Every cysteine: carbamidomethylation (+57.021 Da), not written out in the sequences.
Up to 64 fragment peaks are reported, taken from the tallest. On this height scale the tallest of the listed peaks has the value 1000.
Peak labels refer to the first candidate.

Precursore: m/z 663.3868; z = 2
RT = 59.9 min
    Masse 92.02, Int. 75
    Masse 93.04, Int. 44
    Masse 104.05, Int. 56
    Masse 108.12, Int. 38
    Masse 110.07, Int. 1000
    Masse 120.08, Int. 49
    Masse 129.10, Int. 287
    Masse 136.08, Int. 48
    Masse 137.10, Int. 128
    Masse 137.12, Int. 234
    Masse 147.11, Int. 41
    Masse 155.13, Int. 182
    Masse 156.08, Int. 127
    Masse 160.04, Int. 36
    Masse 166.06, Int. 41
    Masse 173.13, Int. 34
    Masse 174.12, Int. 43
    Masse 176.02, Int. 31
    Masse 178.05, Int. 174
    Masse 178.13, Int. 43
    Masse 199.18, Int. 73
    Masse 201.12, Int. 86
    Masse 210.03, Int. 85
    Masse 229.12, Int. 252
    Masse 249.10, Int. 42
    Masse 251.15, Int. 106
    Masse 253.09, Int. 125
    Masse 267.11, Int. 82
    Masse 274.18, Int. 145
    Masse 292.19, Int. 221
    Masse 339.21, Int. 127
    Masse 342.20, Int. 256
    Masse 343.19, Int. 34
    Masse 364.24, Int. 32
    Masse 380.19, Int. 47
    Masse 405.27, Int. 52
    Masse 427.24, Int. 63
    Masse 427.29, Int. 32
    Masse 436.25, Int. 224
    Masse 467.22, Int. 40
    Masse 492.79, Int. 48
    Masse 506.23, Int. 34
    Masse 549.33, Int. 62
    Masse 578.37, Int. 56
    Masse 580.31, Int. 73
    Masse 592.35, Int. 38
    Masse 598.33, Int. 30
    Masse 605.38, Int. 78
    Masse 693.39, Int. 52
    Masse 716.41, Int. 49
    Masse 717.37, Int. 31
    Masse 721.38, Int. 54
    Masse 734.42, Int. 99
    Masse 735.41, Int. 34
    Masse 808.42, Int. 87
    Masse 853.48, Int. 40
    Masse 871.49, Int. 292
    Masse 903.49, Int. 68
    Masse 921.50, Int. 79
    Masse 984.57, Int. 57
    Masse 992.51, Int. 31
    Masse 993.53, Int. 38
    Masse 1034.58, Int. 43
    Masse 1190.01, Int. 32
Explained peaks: y1 (155.13), y2 (292.19), y3 (405.27), y5 (605.38), y6 (734.42), y7 (871.49), y7 2+ (436.25), y8 (984.57), y8 2+ (492.79), y9 2+ (549.33), b2 (229.12), b3 (342.20), b5 (592.35), b6 (721.38), b7 (808.42), b8 (921.50), y1-H2O (137.12), y2-H2O (274.18), y6-H2O (716.41), y7-H2O (853.48), y7-H2O 2+ (427.24), y10-NH3 2+ (598.33), b8-H2O (903.49), a2 (201.12), a6 (693.39), internal HE-H2O (249.10), internal IH (251.15), internal HE (267.11), internal LIH (364.24), internal IHE (380.19), internal IHES (467.22), imm. H (110.07)
Candidate peptides: {"LDLIHESILHK[Label:13C(6)15N(2)]": 0.99}
Chemical formula: C54[13C]6H100N14[15N]2O17 | Precursor mass error: -0.3 ppm | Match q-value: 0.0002 | From protein: Eukaryotic translation initiation factor 4 gamma 2 (EIF4G2, P78344) | Position in protein: 220-230 | Neutral mass: 1324.759 Da | Order taken from the database: L1-D2

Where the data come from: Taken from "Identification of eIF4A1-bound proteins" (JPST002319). Sample: Homo sapiens. The sample: strain: HEK293; material: cells; extract: streptavidin pulldown; silac mix: light naive cells vs heavy SBP-tagged eIF4A1-expressing cells. Digestion was done with trypsin. Instrument | Q Exactive.